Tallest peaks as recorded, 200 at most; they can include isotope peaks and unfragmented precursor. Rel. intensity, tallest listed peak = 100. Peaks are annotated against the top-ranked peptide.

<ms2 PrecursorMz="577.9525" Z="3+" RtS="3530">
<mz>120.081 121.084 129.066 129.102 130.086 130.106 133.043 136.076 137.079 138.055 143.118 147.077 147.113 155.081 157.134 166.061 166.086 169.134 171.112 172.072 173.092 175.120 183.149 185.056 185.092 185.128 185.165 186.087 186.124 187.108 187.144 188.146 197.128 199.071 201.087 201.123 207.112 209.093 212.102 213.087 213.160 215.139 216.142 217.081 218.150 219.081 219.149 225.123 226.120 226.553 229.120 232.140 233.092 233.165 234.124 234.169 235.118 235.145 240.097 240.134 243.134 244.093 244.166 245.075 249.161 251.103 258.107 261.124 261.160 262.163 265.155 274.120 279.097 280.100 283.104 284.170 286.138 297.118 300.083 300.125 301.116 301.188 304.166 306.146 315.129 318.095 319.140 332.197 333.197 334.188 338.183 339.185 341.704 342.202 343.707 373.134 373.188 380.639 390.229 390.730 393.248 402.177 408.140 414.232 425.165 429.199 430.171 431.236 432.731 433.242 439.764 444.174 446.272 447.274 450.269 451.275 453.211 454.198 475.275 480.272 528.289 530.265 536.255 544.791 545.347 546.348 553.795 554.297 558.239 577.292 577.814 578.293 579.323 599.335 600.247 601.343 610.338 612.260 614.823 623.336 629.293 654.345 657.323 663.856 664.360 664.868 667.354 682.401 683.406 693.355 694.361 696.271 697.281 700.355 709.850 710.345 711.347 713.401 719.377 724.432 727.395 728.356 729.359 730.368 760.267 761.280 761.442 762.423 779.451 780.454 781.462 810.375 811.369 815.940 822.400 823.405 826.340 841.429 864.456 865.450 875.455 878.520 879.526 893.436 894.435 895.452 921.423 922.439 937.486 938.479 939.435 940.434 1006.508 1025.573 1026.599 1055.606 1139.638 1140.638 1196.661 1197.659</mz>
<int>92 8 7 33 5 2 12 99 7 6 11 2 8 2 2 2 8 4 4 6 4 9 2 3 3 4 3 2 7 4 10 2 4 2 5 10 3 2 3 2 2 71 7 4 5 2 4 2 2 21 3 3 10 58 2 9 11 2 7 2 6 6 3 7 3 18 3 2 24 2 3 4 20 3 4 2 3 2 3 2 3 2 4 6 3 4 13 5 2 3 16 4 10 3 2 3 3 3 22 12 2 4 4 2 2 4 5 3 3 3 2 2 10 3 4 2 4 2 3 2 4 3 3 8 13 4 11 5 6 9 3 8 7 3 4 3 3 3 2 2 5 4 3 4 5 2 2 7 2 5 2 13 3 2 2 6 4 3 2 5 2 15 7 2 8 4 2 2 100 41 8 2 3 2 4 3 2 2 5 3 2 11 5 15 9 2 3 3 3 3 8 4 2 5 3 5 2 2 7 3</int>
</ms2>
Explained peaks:
- 779.451: y(7)
- 136.076: Y immonium
- 120.081: F immonium
- 780.454: y(7) 13C
- 390.229: y(7) 2+
- 279.097: b(2)
- 251.103: a(2)
- 338.183: int(HVT)
- 319.140: int(GNF)
- 390.730: y(7) 2+ 13C
- 878.520: y(8)
- 446.272: y(4)
- 341.704: y(6) 2+
- 175.120: y(1)
- 781.462: y(7) 13C2
- 121.084: F immonium 13C
- 682.401: y(6)
- 1196.661: y(11)
- 137.079: Y immonium 13C
- 879.526: y(8) 13C
- 654.345: y(12)-NH3 2+
- 408.140: b(3)
- 339.185: int(HVT) 13C
- 334.188: int(VPH)
- 315.129: int(EQG)
- 373.134: int(DEQ)
- 1197.659: y(11) 13C
- 232.140: y(2)
- 447.274: y(4) 13C
- 280.100: b(2) 13C
- 1139.638: y(10)
- 439.764: y(8) 2+
- 1140.638: y(10) 13C
- 683.406: y(6) 13C
- 762.423: y(7)-NH3
- 761.442: y(7)-H2O
- 297.118: int(EQG-H2O)
Peptide: YDEQGNFVPHVTLGR, 99%
Modified residues: none; Measured neutral mass: 1730.836 Da

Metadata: Organism of origin: Fervidobacterium pennivorans DSM 9078. Conditions of this sample: strain: DSM 9078; genome: CP003260. Protease: trypsin. The instrument used was Orbitrap Exploris 480.